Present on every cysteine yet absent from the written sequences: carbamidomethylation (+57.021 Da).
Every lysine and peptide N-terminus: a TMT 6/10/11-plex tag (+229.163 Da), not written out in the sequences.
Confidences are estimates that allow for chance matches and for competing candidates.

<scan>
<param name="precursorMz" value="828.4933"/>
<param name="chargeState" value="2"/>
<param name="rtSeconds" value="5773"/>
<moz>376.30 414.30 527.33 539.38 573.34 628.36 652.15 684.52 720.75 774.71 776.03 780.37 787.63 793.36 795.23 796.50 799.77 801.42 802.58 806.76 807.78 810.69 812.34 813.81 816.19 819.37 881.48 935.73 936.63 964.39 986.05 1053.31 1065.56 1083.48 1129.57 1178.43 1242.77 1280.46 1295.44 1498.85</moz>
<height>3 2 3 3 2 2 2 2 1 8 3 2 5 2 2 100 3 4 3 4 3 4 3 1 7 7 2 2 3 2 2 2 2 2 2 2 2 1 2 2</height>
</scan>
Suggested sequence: AILTM(+15.99)TQLYK (90%)
Modifications: oxidation on M5 | Theoretical neutral mass: 1654.9734 Da | Bonds covered: 6 of 9 | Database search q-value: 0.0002 | From protein: Symplekin (SYMPK, Q92797) | Position in protein: 129-138 | Organism: Homo sapiens | Observed mass: 1654.972 Da | Order not fixed by the main ion series: A1-I2, M5-T6, Q7-L8
Fragment annotation:
  376.30 y1+
  414.30 b2+
  527.33 b3+
  539.38 y2+
  628.36 b4+
  780.37 y4+
  1129.57 y7+
  1242.77 y8+

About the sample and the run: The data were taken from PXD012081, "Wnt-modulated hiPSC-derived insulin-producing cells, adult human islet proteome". The origin of the sample is Homo sapiens. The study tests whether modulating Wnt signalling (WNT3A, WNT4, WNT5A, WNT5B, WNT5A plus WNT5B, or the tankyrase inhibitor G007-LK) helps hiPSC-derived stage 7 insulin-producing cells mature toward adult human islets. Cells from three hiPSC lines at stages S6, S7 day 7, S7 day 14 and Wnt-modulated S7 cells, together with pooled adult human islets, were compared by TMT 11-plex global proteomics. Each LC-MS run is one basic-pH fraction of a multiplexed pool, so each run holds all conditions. The sample: run type: fraction series; material: hiPSC-derived pancreatic endocrine cells and adult pancreatic islets (mixed in TMT pool); extract: basic pH reversed-phase peptide fraction. The peptides result from digestion with trypsin. Instrument = Orbitrap Fusion; fragmentation = CID. Low-resolution MS/MS; allow 0.5 m/z on fragment masses.